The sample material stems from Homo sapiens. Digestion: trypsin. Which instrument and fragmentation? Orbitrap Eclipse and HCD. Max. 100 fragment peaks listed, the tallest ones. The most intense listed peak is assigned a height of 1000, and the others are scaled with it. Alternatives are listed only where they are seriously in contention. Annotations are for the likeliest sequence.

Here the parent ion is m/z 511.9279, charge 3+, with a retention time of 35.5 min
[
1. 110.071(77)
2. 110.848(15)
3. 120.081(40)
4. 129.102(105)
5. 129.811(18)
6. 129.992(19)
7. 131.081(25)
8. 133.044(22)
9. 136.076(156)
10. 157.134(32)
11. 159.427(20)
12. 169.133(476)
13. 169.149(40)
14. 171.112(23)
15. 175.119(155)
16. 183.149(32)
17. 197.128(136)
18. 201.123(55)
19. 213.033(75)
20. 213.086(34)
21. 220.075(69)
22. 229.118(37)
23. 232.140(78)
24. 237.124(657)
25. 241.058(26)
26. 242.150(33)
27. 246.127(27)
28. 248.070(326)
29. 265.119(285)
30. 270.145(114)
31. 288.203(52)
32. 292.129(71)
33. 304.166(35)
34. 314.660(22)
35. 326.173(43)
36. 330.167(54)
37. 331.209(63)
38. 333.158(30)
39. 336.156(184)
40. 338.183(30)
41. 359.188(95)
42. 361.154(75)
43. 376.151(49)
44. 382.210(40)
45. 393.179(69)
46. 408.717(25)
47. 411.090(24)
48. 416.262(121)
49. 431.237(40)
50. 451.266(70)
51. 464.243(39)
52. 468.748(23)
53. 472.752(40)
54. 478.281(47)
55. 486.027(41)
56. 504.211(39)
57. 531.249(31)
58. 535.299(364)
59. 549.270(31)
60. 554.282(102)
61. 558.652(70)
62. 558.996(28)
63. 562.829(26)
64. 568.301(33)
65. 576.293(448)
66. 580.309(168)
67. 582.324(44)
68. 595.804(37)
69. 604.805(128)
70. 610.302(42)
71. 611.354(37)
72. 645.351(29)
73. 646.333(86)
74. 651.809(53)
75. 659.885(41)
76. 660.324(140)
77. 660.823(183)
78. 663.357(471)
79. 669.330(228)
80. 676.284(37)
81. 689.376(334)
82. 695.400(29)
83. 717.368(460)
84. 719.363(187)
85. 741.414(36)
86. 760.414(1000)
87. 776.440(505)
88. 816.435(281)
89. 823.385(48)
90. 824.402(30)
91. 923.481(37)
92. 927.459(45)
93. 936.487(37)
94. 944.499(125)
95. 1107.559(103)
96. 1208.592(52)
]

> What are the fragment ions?
y1 (175.119) | y2 (288.203) | y3 (451.266) | y4 (580.309) | y5 (717.368) | y5²⁺ (359.188) | y6 (816.435) | y6²⁺ (408.717) | y7 (944.499) | y7²⁺ (472.752) | y8 (1107.559) | y8²⁺ (554.282) | y9²⁺ (604.805) | y10²⁺ (669.330) | b2 (197.128) | b3 (326.173) | y9-H2O²⁺ (595.804) | y10-H2O²⁺ (660.324) | a2 (169.133) | VET internal (330.167) | TYQ internal (393.179) | H immonium (110.071) | Y immonium (136.076) | y10-H2O²⁺ iso1 (660.823)

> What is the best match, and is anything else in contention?
PVETYQVHEYLR [almost certain]

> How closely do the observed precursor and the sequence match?
Expected m/z 511.9281; deviation -0.3 ppm.

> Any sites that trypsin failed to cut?
Zero.

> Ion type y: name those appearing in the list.
y1, y2, y3, y4, y5, y6, y7, y8, y9 and y10.

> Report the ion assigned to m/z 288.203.
The ion observed at m/z 288.203 is y2. It represents the last 2 residues (LR), charge 1+.